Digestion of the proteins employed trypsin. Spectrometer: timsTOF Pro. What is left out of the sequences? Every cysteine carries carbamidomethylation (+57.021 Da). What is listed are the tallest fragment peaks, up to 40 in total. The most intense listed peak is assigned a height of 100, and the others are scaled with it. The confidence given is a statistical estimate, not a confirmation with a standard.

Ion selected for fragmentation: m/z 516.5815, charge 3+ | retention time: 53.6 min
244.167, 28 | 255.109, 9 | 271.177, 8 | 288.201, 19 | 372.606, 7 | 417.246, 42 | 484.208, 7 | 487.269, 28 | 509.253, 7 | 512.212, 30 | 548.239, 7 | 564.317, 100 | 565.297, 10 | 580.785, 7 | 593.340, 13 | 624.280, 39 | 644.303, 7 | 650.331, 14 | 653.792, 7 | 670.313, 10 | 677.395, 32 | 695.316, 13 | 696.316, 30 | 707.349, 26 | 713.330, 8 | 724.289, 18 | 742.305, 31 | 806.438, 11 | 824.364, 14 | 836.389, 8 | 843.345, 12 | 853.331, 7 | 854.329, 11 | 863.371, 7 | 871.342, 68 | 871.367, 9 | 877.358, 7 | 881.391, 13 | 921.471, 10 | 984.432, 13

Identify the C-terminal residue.
Arginine, R.

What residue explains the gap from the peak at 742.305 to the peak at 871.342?
The gap amounts to 129.037; the matching residue is glutamate (E) at residue mass 129.043.

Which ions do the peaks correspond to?
y2 +IR 288.20 | y3 +E 417.25 | y4 +F 564.32 | y5 +L 677.40 | y6 +E 806.44 | y7 +D 921.47 | b6 742.31 | b7 +E 871.34 | b8 +L 984.43 | y2-NH3 271.18 | b4-H2O 512.21 | b6-H2O 724.29 | b7-H2O 853.33 | b7-NH3 854.33 | b8-NH3^2 484.21 | a7 843.35

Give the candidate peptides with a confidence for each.
EDREPDELFEIR, firm

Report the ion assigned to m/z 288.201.
You are looking at y2 at m/z 288.201, which corresponds to the last 2 residues (IR), charge 1+.

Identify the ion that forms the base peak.
m/z 564.317 is due to y4, that is, the last 4 residues (FEIR), charge 1+.

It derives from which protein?
Coatomer subunit epsilon (EDS130_LOCUS9441, A0A814FSP5, Adineta ricciae), residues 4 to 15 (shared; other genes: 4).